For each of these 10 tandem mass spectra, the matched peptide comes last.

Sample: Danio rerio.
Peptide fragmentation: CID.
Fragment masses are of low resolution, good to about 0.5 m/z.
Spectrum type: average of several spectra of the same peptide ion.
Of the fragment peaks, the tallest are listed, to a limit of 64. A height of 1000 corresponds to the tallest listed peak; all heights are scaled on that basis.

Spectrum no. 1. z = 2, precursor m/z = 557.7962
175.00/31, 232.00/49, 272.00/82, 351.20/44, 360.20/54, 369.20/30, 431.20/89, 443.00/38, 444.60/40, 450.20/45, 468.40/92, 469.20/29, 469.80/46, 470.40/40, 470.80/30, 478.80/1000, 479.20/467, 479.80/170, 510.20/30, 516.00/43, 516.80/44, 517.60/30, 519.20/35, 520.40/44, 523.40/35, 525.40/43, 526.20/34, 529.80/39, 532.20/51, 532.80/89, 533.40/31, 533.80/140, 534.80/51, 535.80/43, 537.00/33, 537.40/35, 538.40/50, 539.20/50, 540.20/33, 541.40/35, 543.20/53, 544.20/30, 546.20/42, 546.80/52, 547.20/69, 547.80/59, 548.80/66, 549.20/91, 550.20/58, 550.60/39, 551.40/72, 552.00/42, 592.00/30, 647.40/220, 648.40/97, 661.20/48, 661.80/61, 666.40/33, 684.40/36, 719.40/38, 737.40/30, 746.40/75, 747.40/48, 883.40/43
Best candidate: SAPLVSEAQGR (confident)
Molecular formula: C46H79N15O17 | Backbone bonds with an ion: 7 of 10
Identified fragments:
478.80  y9 2+
647.40  y6
648.40  y6 isotope
468.40  b5
431.20  y4
746.40  y7
360.20  y3
450.20  b5-H2O
351.20  b4-H2O
883.40  b9
684.40  b7
537.40  b6-H2O
666.40  b7-H2O
175.00  y1
369.20  b4
737.40  b8-H2O
469.20  b5 isotope

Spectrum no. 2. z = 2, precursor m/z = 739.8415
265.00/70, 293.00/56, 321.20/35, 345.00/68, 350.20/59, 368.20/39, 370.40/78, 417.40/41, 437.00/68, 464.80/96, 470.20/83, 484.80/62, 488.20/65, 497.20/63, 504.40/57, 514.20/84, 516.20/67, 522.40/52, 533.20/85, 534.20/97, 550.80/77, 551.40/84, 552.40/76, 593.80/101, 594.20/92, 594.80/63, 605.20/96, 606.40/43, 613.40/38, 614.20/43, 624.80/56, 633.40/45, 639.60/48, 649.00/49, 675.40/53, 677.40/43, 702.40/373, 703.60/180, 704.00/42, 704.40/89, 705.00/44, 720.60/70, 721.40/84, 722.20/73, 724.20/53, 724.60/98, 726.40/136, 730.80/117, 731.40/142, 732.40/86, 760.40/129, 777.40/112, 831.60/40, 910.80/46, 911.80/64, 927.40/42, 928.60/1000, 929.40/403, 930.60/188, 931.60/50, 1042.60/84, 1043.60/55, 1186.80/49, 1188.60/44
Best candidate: YEGSNPEPTSAQAK (confident)
Molecular formula: C62H95N17O25 | Backbone bonds with an ion: 9 of 13 | Protein match: Vacuolar protein sorting-associated protein 26B (vps26b, Q7ZV03) | Organism: Danio rerio
Identified fragments:
928.60  y9
929.40  y9 isotope
702.40  y7
703.60  y7 isotope
760.40  b7-NH3
730.80  parent-H2O 2+
777.40  b7
593.80  y12 2+
534.20  b5-NH3
605.20  y6
464.80  y9 2+
533.20  b5-H2O
551.40  b5
1042.60  y10
350.20  b3
504.40  y5
293.00  b2
1043.60  y10 isotope
1186.80  y12
417.40  y4
831.60  y8

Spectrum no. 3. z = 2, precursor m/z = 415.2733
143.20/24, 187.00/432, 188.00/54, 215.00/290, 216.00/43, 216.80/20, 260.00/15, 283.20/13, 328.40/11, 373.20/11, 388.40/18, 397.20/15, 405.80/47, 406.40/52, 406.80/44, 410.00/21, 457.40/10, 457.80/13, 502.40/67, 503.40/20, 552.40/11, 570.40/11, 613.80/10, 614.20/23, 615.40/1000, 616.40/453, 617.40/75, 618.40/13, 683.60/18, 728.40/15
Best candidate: TLLELLK (confident)
Molecular formula: C39H72N8O11 | Backbone bonds with an ion: 2 of 6
Identified fragments:
615.40  y5
616.40  y5 isotope
187.00  a2
215.00  b2
502.40  y4
406.40  parent-H2O 2+
503.40  y4 isotope

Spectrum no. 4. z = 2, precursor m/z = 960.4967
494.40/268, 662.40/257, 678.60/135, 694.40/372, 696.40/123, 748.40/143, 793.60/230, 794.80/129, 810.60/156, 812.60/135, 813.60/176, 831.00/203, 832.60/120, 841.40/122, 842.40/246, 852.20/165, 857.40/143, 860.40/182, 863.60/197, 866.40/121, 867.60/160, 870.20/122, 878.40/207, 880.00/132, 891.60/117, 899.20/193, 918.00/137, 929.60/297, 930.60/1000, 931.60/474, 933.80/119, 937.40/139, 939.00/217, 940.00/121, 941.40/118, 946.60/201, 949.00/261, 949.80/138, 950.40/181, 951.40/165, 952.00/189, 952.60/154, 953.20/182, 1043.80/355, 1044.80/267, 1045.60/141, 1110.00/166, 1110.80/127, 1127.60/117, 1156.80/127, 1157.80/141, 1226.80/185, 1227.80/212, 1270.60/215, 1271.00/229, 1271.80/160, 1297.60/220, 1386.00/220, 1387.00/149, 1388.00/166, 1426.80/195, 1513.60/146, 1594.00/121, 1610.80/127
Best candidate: STAFQDNLIHVAELAYK (confident)
Molecular formula: C87H134N22O27 | Backbone bonds with an ion: 11 of 16
Identified fragments:
930.60  y8
931.60  y8 isotope
694.40  y6
1043.80  y9
494.40  y4
1044.80  y9 isotope
793.60  y7
1271.00  y11
1297.60  b12
1386.00  y12
831.00  y14 2+
1426.80  b13
1226.80  b11
860.40  b8-NH3
1271.80  y11 isotope
1387.00  y12 isotope
1156.80  y10
1610.80  b15
1127.60  b10

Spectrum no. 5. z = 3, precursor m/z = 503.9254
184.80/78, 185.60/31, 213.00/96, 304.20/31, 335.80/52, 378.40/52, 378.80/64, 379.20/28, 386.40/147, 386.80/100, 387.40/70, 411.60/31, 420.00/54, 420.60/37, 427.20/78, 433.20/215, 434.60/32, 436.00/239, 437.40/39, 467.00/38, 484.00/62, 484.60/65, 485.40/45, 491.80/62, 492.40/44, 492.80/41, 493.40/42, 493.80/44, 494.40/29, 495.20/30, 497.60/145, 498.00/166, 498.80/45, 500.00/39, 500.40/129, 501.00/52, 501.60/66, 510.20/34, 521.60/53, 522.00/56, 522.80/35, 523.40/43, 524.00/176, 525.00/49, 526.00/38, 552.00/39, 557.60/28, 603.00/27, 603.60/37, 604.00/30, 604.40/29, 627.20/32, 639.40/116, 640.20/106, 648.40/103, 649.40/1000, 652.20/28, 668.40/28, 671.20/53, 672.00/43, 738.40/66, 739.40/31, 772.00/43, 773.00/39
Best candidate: VLPSLEVTM(+15.99)GYER (confident)
Molecular formula: C66H108N16O22S | Backbone bonds with an ion: 7 of 12 | Protein match: ES1 protein, mitochondrial (es1, Q90257) | Organism: Danio rerio
Identified fragments:
649.40  y11 2+
436.00  y7 2+
524.00  y4
498.00  parent-H2O 3+
386.40  y6 2+
500.40  y8 2+
639.40  b6
213.00  b2
738.40  b7
671.20  y5
525.00  y4 isotope
510.20  b5
304.20  y2
739.40  b7 isotope

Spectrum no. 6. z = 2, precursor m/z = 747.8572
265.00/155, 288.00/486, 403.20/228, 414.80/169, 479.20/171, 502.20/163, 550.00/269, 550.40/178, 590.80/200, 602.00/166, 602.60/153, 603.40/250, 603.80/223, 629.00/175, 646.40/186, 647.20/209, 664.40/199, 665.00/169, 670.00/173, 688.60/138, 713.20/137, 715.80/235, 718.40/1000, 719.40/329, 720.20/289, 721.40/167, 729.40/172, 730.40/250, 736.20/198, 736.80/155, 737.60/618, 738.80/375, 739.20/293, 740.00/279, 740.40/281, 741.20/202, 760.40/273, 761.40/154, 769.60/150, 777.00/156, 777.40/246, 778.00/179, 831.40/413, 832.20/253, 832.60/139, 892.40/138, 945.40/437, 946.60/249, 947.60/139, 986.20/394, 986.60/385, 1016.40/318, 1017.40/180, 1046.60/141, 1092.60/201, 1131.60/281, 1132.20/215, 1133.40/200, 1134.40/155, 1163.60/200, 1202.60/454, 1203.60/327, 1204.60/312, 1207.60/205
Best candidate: YEADANIDTVDLR (confident)
Molecular formula: C63H99N17O25 | Backbone bonds with an ion: 10 of 12
Identified fragments:
718.40  y6
288.00  y2
1202.60  y11
945.40  y8
831.40  y7
719.40  y6 isotope
1203.60  y11 isotope
1016.40  y9
1131.60  y10
550.00  b5
603.40  y5
946.60  y8 isotope
777.40  b7
403.20  y3
647.20  b6-NH3
1207.60  b11
1092.60  b10
664.40  b6
1017.40  y9 isotope
479.20  b4
602.00  y11 2+
502.20  y4
265.00  a2
892.40  b8

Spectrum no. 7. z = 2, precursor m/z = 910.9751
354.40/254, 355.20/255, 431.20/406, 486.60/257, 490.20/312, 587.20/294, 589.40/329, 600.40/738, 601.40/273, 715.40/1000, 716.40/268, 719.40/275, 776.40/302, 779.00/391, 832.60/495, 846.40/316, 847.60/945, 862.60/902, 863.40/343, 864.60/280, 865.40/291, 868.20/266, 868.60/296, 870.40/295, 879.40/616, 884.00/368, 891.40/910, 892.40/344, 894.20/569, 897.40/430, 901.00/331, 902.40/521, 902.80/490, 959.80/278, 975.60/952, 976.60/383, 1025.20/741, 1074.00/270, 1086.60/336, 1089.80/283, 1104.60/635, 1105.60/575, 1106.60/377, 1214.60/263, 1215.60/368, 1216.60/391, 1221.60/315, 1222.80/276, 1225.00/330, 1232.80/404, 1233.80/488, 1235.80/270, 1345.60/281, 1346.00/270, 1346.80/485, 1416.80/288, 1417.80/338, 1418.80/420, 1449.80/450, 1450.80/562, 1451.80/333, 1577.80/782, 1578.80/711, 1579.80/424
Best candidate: YGAIALQEIFDDIQPK (confident)
Molecular formula: C84H129N19O26 | Backbone bonds with an ion: 10 of 15 | Protein match: Exportin-2 (cse1l, Q7SZC2) | Organism: Danio rerio
Identified fragments:
715.40  y6
975.60  y8
862.60  y7
1577.80  b14
600.40  y5
1578.80  b14 isotope
1104.60  y9
902.40  parent-H2O 2+
1449.80  b13
1232.80  y10
976.60  y8 isotope
863.40  y7 isotope
589.40  b6
846.40  b8
1221.60  b11
1416.80  y12
1345.60  y11
601.40  y5 isotope
716.40  y6 isotope
1214.60  y10-H2O
355.20  y3-NH3
354.40  y3-H2O

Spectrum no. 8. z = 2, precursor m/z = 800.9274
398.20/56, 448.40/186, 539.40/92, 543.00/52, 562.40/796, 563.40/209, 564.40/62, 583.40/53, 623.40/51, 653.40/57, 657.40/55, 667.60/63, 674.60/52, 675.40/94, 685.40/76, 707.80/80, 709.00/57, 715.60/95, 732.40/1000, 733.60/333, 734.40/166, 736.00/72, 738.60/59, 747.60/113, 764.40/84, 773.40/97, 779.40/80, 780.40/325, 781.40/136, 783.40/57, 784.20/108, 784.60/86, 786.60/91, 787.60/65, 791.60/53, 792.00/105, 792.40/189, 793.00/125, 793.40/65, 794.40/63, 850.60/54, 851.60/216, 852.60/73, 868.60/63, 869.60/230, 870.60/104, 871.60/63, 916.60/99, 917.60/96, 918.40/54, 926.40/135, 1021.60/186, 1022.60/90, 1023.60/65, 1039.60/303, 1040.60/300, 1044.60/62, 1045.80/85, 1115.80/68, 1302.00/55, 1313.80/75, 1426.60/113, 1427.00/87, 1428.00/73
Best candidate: SVIDAAQIAGLNC(+57.02)LR (confident)
Molecular formula: C67H117N21O22S | Backbone bonds with an ion: 9 of 14
Identified fragments:
732.40  y6
562.40  y4
733.60  y6 isotope
780.40  b8-H2O
1039.60  b11
869.60  b9
851.60  b9-H2O
563.40  y4 isotope
448.40  y3
1021.60  b11-H2O
781.40  b8-H2O isotope
926.40  b10
1426.60  b14
792.00  parent-H2O 2+
870.60  b9 isotope
916.60  y8
675.40  y5
539.40  b6-H2O
685.40  b7
1313.80  b13
1115.80  y10
1044.60  y9

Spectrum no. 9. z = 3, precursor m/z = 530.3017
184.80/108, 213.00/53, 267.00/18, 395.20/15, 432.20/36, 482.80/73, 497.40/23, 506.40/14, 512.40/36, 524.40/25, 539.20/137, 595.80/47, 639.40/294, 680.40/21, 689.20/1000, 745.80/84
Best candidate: VLVSLLTAGRDESTK (confident)
Molecular formula: C68H121N19O24 | Backbone bonds with an ion: 7 of 14
Identified fragments:
689.20  y13 2+
639.40  y12 2+
539.20  y10 2+
745.80  y14 2+
482.80  y9 2+
213.00  b2
595.80  y11 2+
432.20  y8 2+
512.40  b5
524.40  parent-H2O 3+

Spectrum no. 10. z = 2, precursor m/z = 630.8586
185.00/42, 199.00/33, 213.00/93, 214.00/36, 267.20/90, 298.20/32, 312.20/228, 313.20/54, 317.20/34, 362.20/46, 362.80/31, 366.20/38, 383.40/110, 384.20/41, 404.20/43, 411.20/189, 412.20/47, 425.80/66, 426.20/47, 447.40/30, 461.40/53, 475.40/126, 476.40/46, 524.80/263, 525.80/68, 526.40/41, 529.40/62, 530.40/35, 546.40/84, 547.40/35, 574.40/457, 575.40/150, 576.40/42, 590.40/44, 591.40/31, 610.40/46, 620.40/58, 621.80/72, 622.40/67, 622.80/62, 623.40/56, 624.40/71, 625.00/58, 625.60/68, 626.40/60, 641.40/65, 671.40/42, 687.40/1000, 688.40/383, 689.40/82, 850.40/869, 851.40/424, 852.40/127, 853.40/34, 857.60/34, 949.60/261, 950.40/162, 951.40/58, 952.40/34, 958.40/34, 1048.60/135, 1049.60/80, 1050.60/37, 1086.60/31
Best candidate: VLVVYPWTQR (confident)
Molecular formula: C61H93N15O14 | Backbone bonds with an ion: 7 of 9
Identified fragments:
687.40  y5
850.40  y6
574.40  b5
851.40  y6 isotope
688.40  y5 isotope
524.80  y8 2+
949.60  y7
312.20  b3
411.20  b4
950.40  y7 isotope
575.40  b5 isotope
1048.60  y8
475.40  y7 2+
383.40  a4
213.00  b2
546.40  a5
1049.60  y8 isotope
425.80  y6 2+
412.20  b4 isotope
590.40  y4
404.20  y3
671.40  b6
857.60  b7
1086.60  b9